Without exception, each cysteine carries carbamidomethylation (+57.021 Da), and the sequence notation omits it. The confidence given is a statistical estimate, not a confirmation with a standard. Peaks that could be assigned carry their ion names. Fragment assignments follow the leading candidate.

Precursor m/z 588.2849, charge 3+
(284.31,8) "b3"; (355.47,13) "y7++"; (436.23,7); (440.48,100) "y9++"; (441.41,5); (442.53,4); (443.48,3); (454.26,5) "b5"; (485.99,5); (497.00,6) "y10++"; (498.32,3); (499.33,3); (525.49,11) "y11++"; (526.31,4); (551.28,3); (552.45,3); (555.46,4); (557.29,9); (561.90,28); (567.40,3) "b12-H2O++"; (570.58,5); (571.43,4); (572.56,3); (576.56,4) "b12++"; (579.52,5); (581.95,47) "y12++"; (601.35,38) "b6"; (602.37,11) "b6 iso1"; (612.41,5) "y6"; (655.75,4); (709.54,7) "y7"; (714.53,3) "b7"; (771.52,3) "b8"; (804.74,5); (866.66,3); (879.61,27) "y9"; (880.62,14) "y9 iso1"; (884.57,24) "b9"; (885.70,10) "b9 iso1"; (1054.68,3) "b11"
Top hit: EGPP[+15.9949]GFP[+15.9949]GLP[+15.9949]GPP[+15.9949]GPP[+15.9949]GR
Assignment confidence: 0.60
Precursor neutral mass: 1761.833 Da

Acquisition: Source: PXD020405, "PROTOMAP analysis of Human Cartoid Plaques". organism=Homo sapiens. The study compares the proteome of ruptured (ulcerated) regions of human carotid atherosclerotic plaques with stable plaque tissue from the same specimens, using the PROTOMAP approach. Sample conditions: material: carotid atherosclerotic plaque tissue; clinical group: carotid atherosclerosis; method: SDS-PAGE in-gel tryptic digest, label-free LC-MS/MS; fraction: gel band 1. The protease here was trypsin. MS2 fragmentation method: CID. Fragments were measured at unit resolution, so match them within 0.5 m/z.